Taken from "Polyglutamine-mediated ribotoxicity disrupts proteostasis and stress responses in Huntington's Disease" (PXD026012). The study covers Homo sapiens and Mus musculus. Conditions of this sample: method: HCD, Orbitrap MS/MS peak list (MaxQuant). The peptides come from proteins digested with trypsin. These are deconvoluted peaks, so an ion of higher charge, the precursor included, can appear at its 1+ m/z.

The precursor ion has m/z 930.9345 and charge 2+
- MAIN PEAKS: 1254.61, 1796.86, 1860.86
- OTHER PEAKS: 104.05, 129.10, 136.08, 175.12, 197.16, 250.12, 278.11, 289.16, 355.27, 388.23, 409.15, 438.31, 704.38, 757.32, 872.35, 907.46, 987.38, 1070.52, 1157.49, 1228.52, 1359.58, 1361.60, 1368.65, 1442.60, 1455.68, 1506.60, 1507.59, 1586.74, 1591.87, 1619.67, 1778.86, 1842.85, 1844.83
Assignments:
imm M: 104.05
imm Y: 136.08
y1: 175.12
b3: 355.27
b4-CH4SO: 438.31
b6: 704.38
y6: 757.32
y7: 872.35
y8: 987.38
y10: 1157.49
y11: 1228.52
y12: 1359.58
y13-CH4SO: 1442.60
y13: 1506.60
y14: 1619.67
prec: 1860.86
Suggested sequence: KLLM[Oxidation]MAGIDDC[Carbamidomethyl]YTSAR
Estimated confidence: 0.85
Other possibilities: KLLMM[Oxidation]AGIDDC[Carbamidomethyl]YTSAR (0.05)
Too few site-determining ions to place the modification firmly.
Chemical formula: C77H129N21O26S3 | Monoisotopic mass: 1859.8580 Da | Explained intensity: 61% | Bonds covered: 9 of 15 | Measured neutral mass: 1859.854 Da | Stretches of unproven order: K1-L2, G7-I8, C11-A15